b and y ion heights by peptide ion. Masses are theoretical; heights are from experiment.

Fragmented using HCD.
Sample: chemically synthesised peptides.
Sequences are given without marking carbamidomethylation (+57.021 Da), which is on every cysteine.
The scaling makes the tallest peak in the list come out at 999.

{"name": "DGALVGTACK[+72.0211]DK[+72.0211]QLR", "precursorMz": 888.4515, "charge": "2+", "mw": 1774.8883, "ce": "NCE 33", "mz_array": [173.056,175.119,244.093,288.203,357.177,416.262,456.245,616.378,731.405,931.521,1320.658,1360.641], "intensity_array": [160,166,999,72,411,49,38,180,134,158,226,114], "label": ["b_2","y_1","b_3","y_2","b_4","y_3","b_5","y_4","y_5","y_6","y_10","b_12"]}

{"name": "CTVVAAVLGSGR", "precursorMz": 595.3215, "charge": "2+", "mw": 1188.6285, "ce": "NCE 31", "mz_array": [175.119,232.140,262.086,319.172,361.154,376.194,415.248,460.222,489.278,531.260,588.346,602.297,659.383,701.365,730.421,829.489,928.557,958.503,1015.524,1029.605], "intensity_array": [567,19,337,69,419,243,46,149,162,58,179,36,741,100,999,719,369,22,42,52], "label": ["y_1","y_2","b_2","y_3","b_3","y_4","y_9++","b_4","y_5","b_5","y_6","b_6","y_7","b_7","y_8","y_9","y_10","b_10","b_11","y_11"]}

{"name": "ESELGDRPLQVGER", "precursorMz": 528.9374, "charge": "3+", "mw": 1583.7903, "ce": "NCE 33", "mz_array": [175.119,217.082,230.629,304.162,346.124,361.183,399.727,460.251,477.778,535.291,563.802,588.310,620.344,684.865,701.394,728.381,798.447], "intensity_array": [106,48,2,5,23,67,18,87,181,94,999,49,420,171,15,98,115], "label": ["y_1","b_2","y_4++","y_2","b_3","y_3","y_7++","y_4","y_8++","y_9++","y_10++","y_5","y_11++","y_12++","y_6","y_13++","y_7"]}

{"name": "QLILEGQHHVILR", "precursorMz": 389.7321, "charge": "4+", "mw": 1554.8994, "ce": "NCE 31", "mz_array": [175.119,242.150,250.681,258.829,288.203,319.211,320.523,355.234,387.740,401.232,401.287,438.926,451.770,480.280,500.355,544.802,578.317,597.361,601.344,637.414,654.382,657.886,774.473,902.532,959.553], "intensity_array": [698,160,25,16,279,156,116,51,404,192,314,5,70,999,364,699,23,3,451,309,5,44,117,11,6], "label": ["y_1","b_2","y_4++","y_6+++","y_2","y_5++","y_8+++","b_3","y_6++","y_10+++","y_3","y_11+++","y_7++","y_8++","y_4","y_9++","b_10++","b_5","y_10++","y_5","b_6","y_11++","y_6","y_7","y_8"]}

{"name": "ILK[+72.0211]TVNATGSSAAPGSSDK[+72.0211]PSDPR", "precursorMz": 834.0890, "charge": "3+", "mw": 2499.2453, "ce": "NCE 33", "mz_array": [175.119,227.175,272.172,314.207,386.203,406.747,427.292,457.271,474.231,528.339,571.283,627.408,741.451,771.400,812.488,886.427,913.535,970.557,973.458,1060.491,1117.512,1214.565,1285.602,1383.748], "intensity_array": [104,43,999,29,18,19,57,47,10,21,84,16,38,58,72,22,15,14,18,16,40,328,26,35], "label": ["y_1","b_2","y_2","b_5++","y_6++","b_7++","b_3","b_8++","y_4","b_4","y_5","b_5","b_6","y_6","b_7","y_7","b_8","b_9","y_8","y_9","y_10","y_11","y_12","b_14"]}

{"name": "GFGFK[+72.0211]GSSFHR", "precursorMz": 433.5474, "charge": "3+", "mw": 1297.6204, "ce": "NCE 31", "mz_array": [175.119,205.097,230.127,262.119,273.643,312.178,345.670,445.728,459.246,519.262,546.278,547.773,633.310,690.332,890.448], "intensity_array": [282,281,80,130,33,151,102,459,46,25,181,369,117,999,169], "label": ["y_1","b_2","y_3++","b_3","y_4++","y_2","y_6++","y_7++","y_3","y_8++","y_4","y_9++","y_5","y_6","y_7"]}

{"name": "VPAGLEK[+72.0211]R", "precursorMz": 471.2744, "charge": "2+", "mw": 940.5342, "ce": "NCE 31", "mz_array": [175.119,197.128,268.166,309.184,325.187,373.214,375.235,421.740,438.271,504.278,567.314,617.362,674.383,745.420,767.430,842.473], "intensity_array": [151,155,31,14,41,22,97,999,4,89,5,65,359,460,3,188], "label": ["y_1","b_2","b_3","y_4++","b_4","y_6++","y_2","y_7++","b_5","y_3","b_6","y_4","y_5","y_6","b_7","y_7"]}

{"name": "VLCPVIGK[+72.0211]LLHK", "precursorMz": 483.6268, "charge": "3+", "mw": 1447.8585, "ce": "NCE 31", "mz_array": [147.113,213.160,255.674,284.172,384.242,397.256,510.340,538.845,682.396,710.456,767.477,880.561,979.630,1076.683], "intensity_array": [377,717,14,469,105,173,57,867,15,169,999,951,166,422], "label": ["y_1","b_2","y_4++","y_2","y_6++","y_3","y_4","y_9++","b_6","y_5","y_6","y_7","y_8","y_9"]}